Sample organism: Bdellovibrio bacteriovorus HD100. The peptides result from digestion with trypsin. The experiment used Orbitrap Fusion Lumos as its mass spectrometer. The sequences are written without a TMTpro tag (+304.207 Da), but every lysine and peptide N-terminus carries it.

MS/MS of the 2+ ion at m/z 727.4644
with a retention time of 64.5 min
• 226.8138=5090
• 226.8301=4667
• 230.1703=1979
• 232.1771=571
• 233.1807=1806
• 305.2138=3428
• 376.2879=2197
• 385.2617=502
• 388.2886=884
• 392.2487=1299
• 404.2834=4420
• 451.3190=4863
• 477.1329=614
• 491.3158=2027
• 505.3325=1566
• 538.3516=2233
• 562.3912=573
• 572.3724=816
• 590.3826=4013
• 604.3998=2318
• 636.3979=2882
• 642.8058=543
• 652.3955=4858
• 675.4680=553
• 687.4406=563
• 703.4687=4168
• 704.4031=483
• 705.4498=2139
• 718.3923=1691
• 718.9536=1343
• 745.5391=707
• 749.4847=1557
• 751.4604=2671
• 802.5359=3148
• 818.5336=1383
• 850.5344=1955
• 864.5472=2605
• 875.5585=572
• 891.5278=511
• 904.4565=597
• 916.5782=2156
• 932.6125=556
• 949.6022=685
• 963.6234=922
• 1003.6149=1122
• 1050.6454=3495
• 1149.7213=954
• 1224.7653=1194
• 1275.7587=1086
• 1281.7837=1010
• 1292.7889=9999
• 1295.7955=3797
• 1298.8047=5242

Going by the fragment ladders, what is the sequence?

The precursor has m/z 727.4644 and charge 2+, which gives a neutral mass of 1452.914 Da.

From a start of water plus a proton (19.018), the y ions read from the C-terminal end:
y1 451.3190: +432.3012 = K(+304.21)
y2 538.3516: +87.0326 = S
y3 652.3955: +114.0439 = N
y4 751.4604: +99.0649 = V
y5 864.5472: +113.0868 = L/I
y6 963.6234: +99.0762 = V
y7 1050.6454: +87.0220 = S
Last y ion to MH+: 403.28 = V with the terminal +304.21

The b-ion series, read from the N-terminus, with a start of 1.007 (one proton):
b1 404.2834: +403.2761 = V with the terminal +304.21
b2 491.3158: +87.0324 = S
b3 590.3826: +99.0668 = V
b4 703.4687: +113.0861 = L/I
b5 802.5359: +99.0672 = V
b6 916.5782: +114.0423 = N
b7 1003.6149: +87.0367 = S
Delta (MH+ - H2O - last b): 432.30 = K(+304.21)

The assignment is VSVLVNSK, and calculation gives its mass as 1452.916 Da. Caveat: nothing in these steps tells L from I.

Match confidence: almost certain, 99%
What each peak is: {"tag ion": 305.21, "a1": 376.29, "b1": 404.28, "y1": 451.32, "b2": 491.32, "y2": 538.35, "a3": 562.39, "b3-H2O": 572.37, "b3": 590.38, "y3": 652.40, "a4": 675.47, "b4": 703.47, "p-NH3++": 718.95, "y4": 751.46, "b5": 802.54, "y5": 864.55, "b6": 916.58, "y6": 963.62, "b7": 1003.61, "y7": 1050.65}